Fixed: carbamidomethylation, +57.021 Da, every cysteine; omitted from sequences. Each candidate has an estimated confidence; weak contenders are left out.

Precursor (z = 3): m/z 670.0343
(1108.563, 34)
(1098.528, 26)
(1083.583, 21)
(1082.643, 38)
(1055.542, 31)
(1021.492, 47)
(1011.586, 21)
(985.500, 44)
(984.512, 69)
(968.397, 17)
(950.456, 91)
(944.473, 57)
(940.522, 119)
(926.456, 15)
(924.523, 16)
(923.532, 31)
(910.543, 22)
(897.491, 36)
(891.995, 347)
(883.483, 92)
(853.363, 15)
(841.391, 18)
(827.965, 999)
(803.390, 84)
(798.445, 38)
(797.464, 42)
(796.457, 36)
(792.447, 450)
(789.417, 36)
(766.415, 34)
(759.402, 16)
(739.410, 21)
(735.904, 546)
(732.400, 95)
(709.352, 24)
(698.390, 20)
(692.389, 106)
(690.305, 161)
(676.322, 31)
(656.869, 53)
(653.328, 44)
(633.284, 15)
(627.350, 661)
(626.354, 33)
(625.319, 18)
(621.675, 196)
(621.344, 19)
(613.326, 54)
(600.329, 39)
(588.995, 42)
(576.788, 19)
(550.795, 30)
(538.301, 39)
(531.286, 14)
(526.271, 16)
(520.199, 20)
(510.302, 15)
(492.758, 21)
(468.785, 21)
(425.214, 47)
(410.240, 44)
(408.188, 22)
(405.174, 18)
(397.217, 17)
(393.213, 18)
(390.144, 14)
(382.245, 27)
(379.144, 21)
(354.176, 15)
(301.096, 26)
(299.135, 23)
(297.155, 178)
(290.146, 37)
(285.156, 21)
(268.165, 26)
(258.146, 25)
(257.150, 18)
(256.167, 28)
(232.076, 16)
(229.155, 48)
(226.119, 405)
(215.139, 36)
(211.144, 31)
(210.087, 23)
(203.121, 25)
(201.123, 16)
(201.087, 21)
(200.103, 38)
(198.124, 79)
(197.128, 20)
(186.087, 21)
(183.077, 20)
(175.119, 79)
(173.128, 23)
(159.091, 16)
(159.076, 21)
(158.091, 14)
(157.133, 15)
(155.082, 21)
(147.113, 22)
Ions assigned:
m/z 158.091: y1-NH3
m/z 159.076: internal-SA
m/z 173.128: internal-IS-CO
m/z 175.119: y1
m/z 197.128: internal-TL-H2O
m/z 198.124: a3
m/z 200.103: internal-QA
m/z 201.123: internal-IS
m/z 215.139: internal-TL
m/z 226.119: b3
m/z 297.155: internal-APQ
m/z 354.176: b4
m/z 397.217: a5
m/z 408.188: b5-NH3
m/z 410.240: internal-PQAI
m/z 425.214: b5
m/z 510.302: a6
m/z 538.301: b6
m/z 550.795: y9²⁺
m/z 600.329: y10²⁺
m/z 627.350: y17³⁺
m/z 656.869: y11²⁺
m/z 692.389: y12²⁺
m/z 732.400: y6
m/z 735.904: y13²⁺
m/z 792.447: y14²⁺
m/z 827.965: y15²⁺
m/z 883.483: y16-NH3²⁺
m/z 891.995: y16²⁺
m/z 940.522: y17²⁺
m/z 944.473: y8
Proposed sequence: GAPQAISALVRPDSQTLQR
Probability correct: 99%
Elemental formula: C85H146N28O28
Theoretical neutral mass: 2007.0861 Da
Error: -2.5 ppm
Explained intensity: 68%
Backbone bonds with an ion: 12 of 18
Precursor neutral mass: 2007.081 Da

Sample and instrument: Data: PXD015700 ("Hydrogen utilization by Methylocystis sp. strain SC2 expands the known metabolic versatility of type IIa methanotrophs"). The sample under study is from Methylocystis hydrogenophila. Sample details: strain: SC2; material: cells. Cleavage enzyme: trypsin. The instrument in this experiment was Q Exactive.